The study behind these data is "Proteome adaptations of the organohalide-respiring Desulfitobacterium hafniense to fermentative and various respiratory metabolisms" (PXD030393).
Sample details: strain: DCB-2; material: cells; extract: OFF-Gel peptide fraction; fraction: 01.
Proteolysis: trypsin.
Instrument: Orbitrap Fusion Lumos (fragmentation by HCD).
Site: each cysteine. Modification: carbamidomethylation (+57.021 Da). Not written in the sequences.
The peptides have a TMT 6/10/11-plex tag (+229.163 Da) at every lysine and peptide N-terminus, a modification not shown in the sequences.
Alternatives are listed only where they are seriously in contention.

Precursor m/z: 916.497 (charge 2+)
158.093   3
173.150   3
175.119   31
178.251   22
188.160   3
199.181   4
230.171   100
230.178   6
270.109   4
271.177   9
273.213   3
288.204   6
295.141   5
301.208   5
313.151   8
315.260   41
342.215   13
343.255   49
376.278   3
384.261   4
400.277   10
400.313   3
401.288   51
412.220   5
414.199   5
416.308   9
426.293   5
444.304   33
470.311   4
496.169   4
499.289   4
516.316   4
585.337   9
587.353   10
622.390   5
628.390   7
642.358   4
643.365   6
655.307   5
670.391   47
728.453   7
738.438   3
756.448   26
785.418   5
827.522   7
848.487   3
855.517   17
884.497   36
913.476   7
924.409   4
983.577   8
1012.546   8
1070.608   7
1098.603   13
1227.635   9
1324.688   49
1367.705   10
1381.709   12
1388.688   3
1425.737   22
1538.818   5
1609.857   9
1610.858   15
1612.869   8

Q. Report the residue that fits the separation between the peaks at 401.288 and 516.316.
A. Here the gap is 115.028, a match for aspartate (D) with its residue mass of 115.027.

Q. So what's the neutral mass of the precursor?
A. (m/z − 1.00728) × 2 = 1830.979 Da.

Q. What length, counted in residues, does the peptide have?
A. Peptide length = 14 residues.

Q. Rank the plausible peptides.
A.
1) ITPSQVQDM[+15.9949]ADLIR (0.99)

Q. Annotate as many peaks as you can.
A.
158.093: y1-NH3+
175.119: y1+
230.171: intact tag
271.177: y2-NH3+
288.204: y2+
295.141: internal-PSQ-H2O
313.151: internal-PSQ
315.260: a1+
343.255: b1+
384.261: y3-NH3+
401.288: y3+
412.220: internal-PSQV
414.199: internal-TPSQ
416.308: a2+
426.293: b2-H2O+
444.304: b2+
499.289: y4-NH3+
516.316: y4+
587.353: y5+
628.390: b4+
655.307: internal-PSQVQD
670.391: y6-CH4SO+
728.453: a5+
738.438: b5-H2O+
756.448: b5+
785.418: y7-CH4SO+
827.522: a6+
855.517: b6+
884.497: p-CH4SO++
913.476: y8-CH4SO+
983.577: b7+
1012.546: y9-CH4SO+
1070.608: a8+
1098.603: b8+
1227.635: b9-H2O+
1324.688: y12-CH4SO+
1367.705: b11-CH4SO+
1388.688: y12+
1425.737: y13-CH4SO+